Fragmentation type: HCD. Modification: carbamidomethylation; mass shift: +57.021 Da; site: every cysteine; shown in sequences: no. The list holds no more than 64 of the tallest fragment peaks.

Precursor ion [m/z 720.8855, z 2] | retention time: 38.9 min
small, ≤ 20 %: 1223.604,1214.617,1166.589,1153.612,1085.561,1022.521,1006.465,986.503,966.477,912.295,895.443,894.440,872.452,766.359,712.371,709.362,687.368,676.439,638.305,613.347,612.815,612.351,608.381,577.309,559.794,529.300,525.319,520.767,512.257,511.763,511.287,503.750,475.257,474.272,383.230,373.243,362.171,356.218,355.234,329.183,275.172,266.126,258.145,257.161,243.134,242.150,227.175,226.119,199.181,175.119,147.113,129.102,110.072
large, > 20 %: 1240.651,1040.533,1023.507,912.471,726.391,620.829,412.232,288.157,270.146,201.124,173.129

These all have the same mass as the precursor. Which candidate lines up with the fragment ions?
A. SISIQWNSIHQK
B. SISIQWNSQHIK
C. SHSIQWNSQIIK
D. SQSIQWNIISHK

SISIQWNSIHQK, choice A. Matched b and y fragment ions: 17 for A, 14 for B, 1 for C and 3 for D.

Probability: 99%
Annotated peaks:
110.072 Imm-H
129.102 y1-H2O
147.113 y1
173.129 a2
201.124 b2
242.150 int(IQ)
257.161 y2-H2O
258.145 y2-NH3
266.126 int(HQ)
270.146 b3-H2O
275.172 y2
288.157 b3
329.183 int(SIQ)
383.230 b4-H2O
412.232 y3
511.287 b5-H2O
511.763 y8-H2O++
512.257 y8-NH3++
520.767 y8++
525.319 y4
529.300 b5
577.309 y9++
612.351 y5
620.829 y10++
709.362 y6-NH3
712.371 parent-NH3++
726.391 y6
895.443 y7-NH3
912.471 y7
1022.521 y8-H2O
1023.507 y8-NH3
1040.533 y8
1153.612 y9
1166.589 b10
1223.604 y10-NH3
1240.651 y10